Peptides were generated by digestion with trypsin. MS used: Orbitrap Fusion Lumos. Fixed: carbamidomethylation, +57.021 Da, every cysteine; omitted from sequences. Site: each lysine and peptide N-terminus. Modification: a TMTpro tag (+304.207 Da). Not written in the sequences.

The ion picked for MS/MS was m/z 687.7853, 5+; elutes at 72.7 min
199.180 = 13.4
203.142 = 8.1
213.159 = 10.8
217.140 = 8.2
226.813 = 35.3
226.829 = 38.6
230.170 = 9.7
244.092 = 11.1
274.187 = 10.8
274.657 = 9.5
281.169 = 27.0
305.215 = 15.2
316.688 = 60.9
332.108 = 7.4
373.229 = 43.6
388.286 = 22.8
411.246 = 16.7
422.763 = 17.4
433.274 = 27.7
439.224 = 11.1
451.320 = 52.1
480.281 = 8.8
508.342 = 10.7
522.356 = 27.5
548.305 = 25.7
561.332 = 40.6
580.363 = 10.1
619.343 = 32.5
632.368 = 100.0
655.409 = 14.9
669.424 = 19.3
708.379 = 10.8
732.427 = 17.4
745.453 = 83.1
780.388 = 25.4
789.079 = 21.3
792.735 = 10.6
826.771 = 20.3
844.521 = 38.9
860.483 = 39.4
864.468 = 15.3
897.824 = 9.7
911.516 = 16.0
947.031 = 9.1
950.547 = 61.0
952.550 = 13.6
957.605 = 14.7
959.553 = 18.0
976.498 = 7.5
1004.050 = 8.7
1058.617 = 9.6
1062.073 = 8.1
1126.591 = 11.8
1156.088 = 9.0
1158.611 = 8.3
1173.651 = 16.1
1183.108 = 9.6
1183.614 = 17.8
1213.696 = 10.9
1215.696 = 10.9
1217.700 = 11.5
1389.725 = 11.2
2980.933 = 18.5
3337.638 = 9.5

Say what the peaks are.
274.187 = y2, 411.246 = y3, 548.305 = y4, 274.657 = y4++, 619.343 = y5, 732.427 = y6, 860.483 = y7, 959.553 = y8, 480.281 = y8++, 1058.617 = y9, 1173.651 = y10, 1389.725 = y12, 911.516 = y13++, 947.031 = y14++, 1004.050 = y15++, 1183.108 = y18++, 789.079 = y18+++, 826.771 = y19+++, 864.468 = y20+++, 433.274 = b1, 561.332 = b2, 632.368 = b3, 745.453 = b4, 844.521 = b5, 957.605 = b6, 213.159 = internal LV, 244.092 = internal NE, 332.108 = internal SED, 305.215 = whole tag, 1183.614 = y18++ isotope

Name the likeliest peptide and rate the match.
QQALVLINEDNAKSEDVVQLAHHVR
Confidence in the match: near certain

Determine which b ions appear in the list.
b1, b2, b3, b4, b5 and b6.